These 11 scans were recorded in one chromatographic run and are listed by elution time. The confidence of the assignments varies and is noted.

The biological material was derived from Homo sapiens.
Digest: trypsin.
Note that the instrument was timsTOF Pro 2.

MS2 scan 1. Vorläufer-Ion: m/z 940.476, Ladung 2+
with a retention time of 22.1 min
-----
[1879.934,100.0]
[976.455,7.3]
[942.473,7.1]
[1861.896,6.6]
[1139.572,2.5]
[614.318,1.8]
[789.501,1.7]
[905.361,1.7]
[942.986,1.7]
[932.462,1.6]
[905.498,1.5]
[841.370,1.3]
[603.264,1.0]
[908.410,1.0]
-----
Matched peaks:
- 614.318: b6
- 1879.934: precursor
Call: EADKAVQGFHTGVHQAGK
Assignment confidence: low
Precursor neutral mass: 1878.937 Da

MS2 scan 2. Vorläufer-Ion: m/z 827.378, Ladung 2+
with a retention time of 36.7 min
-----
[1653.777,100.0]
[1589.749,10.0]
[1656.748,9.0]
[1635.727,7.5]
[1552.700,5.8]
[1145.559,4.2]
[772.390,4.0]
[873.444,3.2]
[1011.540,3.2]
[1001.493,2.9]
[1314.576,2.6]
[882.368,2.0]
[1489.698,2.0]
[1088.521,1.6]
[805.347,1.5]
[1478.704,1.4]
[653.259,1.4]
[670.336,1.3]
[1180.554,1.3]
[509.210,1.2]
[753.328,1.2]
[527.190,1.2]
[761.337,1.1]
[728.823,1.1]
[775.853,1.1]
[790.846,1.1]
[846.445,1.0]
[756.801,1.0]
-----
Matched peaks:
- 772.390: y7
- 873.444: y8
- 1001.493: y9
- 1088.521: y10
- 1145.559: y11
- 1552.700: y14
- 509.210: b4
- 653.259: b6
- 882.368: b8
Call: TPM[Oxidation]YGSQTPLQDGSR
Assignment confidence: fairly high
Elemental formula: C68H108N20O26S
Bond coverage: 6 of 14
From protein: Transcription elongation factor SPT5 (SUPT5H, O00267)
Residues: 784-798
Species: Homo sapiens
Precursor neutral mass: 1652.741 Da

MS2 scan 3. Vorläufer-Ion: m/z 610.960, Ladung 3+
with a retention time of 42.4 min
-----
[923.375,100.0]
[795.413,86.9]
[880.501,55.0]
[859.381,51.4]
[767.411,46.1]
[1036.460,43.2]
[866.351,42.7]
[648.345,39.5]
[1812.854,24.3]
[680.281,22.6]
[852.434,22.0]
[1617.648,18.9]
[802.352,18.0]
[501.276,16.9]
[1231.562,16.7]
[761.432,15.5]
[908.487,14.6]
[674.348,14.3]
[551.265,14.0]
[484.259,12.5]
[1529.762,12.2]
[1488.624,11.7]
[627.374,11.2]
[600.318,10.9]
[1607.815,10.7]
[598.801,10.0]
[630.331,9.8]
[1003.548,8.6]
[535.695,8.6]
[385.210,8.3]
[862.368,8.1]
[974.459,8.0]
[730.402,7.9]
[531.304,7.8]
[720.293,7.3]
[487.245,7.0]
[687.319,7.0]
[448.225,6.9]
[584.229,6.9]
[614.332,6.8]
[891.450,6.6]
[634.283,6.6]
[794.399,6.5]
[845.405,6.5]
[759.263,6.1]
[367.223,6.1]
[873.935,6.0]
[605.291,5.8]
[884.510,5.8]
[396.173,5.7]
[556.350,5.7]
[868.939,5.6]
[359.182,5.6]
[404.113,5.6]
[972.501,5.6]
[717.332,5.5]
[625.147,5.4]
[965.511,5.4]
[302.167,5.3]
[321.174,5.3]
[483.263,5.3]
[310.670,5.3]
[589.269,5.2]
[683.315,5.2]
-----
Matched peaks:
- 866.351: y8
- 923.375: y9
- 1036.460: y10
- 501.276: b4
- 648.345: b5
- 795.413: b6
- 908.487: b7
- 965.511: b8
- 483.263: b8(2+)
- 802.352: y8-CH4SO
- 859.381: y9-CH4SO
- 630.331: b5-H2O
- 880.501: a7
- 605.291: precursor-NH3(3+)
Call: RKTDFFIGGEEGM[Oxidation]AEK
Assignment confidence: fairly high
Elemental formula: C79H123N21O27S
Bond coverage: 5 of 15
From protein: Nuclear migration protein nudC (NUDC, Q9Y266)
Residues: 38-53
Species: Homo sapiens
Precursor neutral mass: 1829.858 Da

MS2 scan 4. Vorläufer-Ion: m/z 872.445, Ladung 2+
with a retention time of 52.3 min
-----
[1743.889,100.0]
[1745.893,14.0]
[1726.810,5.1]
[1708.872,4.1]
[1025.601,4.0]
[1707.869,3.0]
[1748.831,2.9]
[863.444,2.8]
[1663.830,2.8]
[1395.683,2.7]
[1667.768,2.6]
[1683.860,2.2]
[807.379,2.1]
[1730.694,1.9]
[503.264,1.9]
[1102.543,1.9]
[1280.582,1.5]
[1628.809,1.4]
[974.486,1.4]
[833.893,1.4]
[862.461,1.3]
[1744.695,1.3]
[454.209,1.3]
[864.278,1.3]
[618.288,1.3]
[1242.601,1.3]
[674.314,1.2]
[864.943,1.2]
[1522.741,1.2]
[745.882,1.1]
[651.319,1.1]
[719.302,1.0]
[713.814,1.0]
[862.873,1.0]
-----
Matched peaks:
- 503.264: y4
- 618.288: y5
- 974.486: y9
- 1102.543: y10
- 863.444: precursor-H2O(2+)
- 1743.889: precursor
Call: KQNASLQAAITDAEQR
Assignment confidence: fairly high
Elemental formula: C71H122N24O27
Bond coverage: 4 of 15
From protein: Keratin, type II cytoskeletal 78 (KRT78, Q8N1N4)
Residues: 348-363
Species: Homo sapiens
Precursor neutral mass: 1742.875 Da

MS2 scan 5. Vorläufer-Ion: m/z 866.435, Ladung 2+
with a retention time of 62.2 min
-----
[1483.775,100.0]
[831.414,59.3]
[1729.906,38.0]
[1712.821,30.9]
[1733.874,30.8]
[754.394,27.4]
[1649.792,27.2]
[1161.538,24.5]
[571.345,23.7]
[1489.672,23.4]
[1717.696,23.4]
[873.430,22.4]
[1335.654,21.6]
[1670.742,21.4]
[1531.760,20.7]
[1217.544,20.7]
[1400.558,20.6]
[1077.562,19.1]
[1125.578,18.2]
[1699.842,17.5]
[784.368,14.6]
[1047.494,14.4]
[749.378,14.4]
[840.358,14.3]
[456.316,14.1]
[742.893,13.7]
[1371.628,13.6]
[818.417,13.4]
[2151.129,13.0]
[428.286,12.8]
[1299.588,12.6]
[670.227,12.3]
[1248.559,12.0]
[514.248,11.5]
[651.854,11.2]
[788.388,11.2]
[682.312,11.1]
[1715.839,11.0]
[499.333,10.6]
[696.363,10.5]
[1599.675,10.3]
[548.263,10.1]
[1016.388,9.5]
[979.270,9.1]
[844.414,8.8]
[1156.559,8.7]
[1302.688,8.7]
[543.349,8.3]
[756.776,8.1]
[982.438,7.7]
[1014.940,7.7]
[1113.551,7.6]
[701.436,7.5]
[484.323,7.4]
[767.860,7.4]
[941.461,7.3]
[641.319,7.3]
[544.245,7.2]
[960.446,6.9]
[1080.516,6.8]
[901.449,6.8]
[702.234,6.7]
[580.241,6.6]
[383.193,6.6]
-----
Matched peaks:
- 831.414: y8
- 960.446: y9
- 1047.494: y10
- 1161.538: y11
- 1248.559: y12
- 1531.760: y15
- 571.345: b6
- 901.449: b9
- 543.349: a6
Call: SLLGLSNSEPNGSVETK
Assignment confidence: fairly high
Elemental formula: C72H122N20O29
Bond coverage: 6 of 16
From protein: Striatin-3 (STRN3, Q13033)
Residues: 202-218
Species: Homo sapiens
Precursor neutral mass: 1730.855 Da

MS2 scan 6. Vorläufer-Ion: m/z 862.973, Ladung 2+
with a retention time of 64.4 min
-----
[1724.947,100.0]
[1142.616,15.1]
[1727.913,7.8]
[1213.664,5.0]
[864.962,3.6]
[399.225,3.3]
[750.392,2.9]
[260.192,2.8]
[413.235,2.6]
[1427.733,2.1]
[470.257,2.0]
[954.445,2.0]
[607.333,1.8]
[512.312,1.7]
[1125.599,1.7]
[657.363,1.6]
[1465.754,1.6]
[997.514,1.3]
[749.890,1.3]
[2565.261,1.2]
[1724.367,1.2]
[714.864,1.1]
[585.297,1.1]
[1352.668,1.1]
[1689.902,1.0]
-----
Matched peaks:
- 260.192: y2
- 1142.616: y10
- 1213.664: y11
- 607.333: y11(2+)
- 1427.733: y13
- 749.890: y14(2+)
- 413.235: b4
- 512.312: b5
- 1465.754: b14
- 1125.599: y10-NH3
- 1724.947: precursor
Call: LIADVAPSAIRENDIK
Assignment confidence: fairly high
Elemental formula: C75H129N21O25
Bond coverage: 6 of 15
From protein: Flap endonuclease 1 (FEN1, P39748)
Residues: 9-24
Species: Homo sapiens
Precursor neutral mass: 1723.931 Da

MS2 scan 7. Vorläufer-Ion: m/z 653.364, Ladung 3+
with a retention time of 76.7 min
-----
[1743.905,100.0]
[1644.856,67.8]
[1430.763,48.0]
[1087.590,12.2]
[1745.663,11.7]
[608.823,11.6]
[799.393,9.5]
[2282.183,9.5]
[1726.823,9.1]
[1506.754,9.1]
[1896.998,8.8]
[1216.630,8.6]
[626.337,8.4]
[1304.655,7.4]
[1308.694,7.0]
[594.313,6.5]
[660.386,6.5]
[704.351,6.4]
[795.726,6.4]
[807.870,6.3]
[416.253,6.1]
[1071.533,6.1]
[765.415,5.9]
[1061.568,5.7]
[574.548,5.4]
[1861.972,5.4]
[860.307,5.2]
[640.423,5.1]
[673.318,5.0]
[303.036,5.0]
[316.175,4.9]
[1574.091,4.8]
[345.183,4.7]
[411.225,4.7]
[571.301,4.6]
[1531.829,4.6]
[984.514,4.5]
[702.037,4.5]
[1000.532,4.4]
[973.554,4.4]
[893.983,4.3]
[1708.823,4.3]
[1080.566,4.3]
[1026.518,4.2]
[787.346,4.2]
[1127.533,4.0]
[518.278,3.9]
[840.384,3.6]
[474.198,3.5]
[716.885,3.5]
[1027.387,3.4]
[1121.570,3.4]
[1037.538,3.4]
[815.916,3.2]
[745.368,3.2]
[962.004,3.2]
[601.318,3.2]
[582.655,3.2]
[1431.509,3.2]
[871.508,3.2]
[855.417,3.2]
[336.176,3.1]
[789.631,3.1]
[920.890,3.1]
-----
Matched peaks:
- 973.554: y8
- 1087.590: y9
- 1216.630: y10
- 608.823: y10(2+)
- 1430.763: y12
- 765.415: y13(2+)
- 1644.856: y14
- 1743.905: y15
- 411.225: b4-H2O
Call: TLVDVTLENSNIKDQIR
Assignment confidence: fairly high
Elemental formula: C83H144N24O30
Bond coverage: 7 of 16
From protein: Myocardial zonula adherens protein (MYZAP, P0CAP1)
Residues: 177-193
Species: Homo sapiens
Precursor neutral mass: 1957.070 Da

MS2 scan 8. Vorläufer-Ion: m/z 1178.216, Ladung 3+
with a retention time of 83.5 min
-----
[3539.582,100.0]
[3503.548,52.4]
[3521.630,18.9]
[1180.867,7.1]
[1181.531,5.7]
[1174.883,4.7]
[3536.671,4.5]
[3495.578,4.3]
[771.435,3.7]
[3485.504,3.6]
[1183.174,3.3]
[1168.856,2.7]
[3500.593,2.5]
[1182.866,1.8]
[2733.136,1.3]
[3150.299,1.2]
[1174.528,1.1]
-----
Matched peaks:
- 771.435: y7
Call: NHEEEMKEFSNQVVGQVNVEM[Oxidation]DATPGIDLTR
Assignment confidence: low
Other candidates: NHEEEM[Oxidation]KEFSNQVVGQVNVEMDATPGIDLTR (very low)
The fragments leave the site open.
Precursor neutral mass: 3531.626 Da

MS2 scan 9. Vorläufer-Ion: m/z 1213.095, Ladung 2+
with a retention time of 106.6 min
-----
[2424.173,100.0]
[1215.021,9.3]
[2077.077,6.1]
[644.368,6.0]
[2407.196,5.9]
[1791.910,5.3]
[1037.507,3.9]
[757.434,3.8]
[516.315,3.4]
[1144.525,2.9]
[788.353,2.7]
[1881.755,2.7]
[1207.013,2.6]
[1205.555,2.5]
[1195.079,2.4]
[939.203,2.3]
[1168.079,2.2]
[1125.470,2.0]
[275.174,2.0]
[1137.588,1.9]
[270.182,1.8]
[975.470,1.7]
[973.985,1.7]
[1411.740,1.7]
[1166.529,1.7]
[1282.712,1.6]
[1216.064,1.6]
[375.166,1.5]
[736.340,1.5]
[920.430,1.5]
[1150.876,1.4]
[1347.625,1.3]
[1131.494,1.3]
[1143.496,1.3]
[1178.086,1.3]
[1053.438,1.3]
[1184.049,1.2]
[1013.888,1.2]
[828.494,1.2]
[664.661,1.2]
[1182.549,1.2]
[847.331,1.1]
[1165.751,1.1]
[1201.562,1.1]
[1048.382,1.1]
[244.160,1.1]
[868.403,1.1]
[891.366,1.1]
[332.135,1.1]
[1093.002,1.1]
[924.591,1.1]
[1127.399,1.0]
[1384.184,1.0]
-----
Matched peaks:
- 275.174: y2
- 516.315: y4
- 644.368: y5
- 828.494: y7
- 1282.712: y11
- 1411.740: y12
- 1791.910: y16
- 788.353: b9
- 1143.496: b12
- 1125.470: b12-H2O
Call: DSFLGGGPGPEEPEDLALQLQQK
Assignment confidence: fairly high
Elemental formula: C106H165N27O38
Bond coverage: 8 of 22
From protein: BICD family-like cargo adapter 2 (BICDL2, A1A5D9)
Residues: 35-57
Species: Homo sapiens
Precursor neutral mass: 2424.175 Da

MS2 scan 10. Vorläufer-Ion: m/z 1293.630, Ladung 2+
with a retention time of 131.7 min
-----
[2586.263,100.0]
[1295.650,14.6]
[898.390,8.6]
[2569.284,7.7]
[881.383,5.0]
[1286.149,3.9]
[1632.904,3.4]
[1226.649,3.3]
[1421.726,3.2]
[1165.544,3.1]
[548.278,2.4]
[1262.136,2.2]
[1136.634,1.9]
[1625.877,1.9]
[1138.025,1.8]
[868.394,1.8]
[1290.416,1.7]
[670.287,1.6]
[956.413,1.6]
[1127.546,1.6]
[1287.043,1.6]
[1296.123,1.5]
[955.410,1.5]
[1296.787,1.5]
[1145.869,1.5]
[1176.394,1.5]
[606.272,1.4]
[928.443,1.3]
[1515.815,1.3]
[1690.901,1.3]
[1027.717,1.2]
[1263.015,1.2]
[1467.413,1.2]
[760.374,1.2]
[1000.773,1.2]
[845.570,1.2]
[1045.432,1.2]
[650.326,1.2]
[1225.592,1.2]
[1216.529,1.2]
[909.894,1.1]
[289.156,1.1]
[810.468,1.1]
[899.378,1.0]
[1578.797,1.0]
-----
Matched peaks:
- 548.278: y4
- 1225.592: y10
- 1421.726: y12
- 898.390: b8
- 955.410: b9
- 1165.544: b11
- 2586.263: precursor
- 956.413: b9 13C
Call: GYYEQTGVGPLPVVLFNGM[Oxidation]PFER
Assignment confidence: low
Precursor neutral mass: 2585.245 Da

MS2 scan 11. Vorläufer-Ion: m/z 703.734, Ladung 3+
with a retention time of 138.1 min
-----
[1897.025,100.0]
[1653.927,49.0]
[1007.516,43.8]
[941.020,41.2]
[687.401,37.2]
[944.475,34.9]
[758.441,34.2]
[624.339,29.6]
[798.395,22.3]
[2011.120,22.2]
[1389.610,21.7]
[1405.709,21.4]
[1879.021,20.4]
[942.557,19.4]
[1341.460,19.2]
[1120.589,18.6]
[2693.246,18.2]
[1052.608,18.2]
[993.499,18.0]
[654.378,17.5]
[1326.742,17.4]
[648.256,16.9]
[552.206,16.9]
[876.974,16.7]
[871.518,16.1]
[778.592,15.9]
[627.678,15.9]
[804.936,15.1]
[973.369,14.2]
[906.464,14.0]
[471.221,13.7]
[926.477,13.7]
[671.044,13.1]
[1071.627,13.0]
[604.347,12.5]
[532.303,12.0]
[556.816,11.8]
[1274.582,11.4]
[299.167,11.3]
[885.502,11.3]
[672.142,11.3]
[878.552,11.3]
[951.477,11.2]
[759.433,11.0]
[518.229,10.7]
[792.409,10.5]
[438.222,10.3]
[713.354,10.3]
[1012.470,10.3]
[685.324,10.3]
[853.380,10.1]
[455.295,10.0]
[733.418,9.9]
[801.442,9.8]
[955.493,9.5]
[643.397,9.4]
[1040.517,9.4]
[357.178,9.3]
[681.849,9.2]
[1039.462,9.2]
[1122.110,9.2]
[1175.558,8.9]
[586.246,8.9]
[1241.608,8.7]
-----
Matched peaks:
- 687.401: y6
- 758.441: y7
- 871.518: y8
- 942.557: y9
- 1653.927: y15
- 1897.025: y17
- 798.395: b7
- 926.477: b8
- 1052.608: y10-H2O
- 1879.021: y17-H2O
- 299.167: int. LAN
Call: VLQDNLDKLQALANALLEK
Assignment confidence: fairly high
Elemental formula: C93H161N25O30
Bond coverage: 8 of 18
From protein: Mitochondrial inner membrane m-AAA protease component paraplegin (SPG7, Q9UQ90)
Residues: 717-735
Species: Homo sapiens
Precursor neutral mass: 2108.180 Da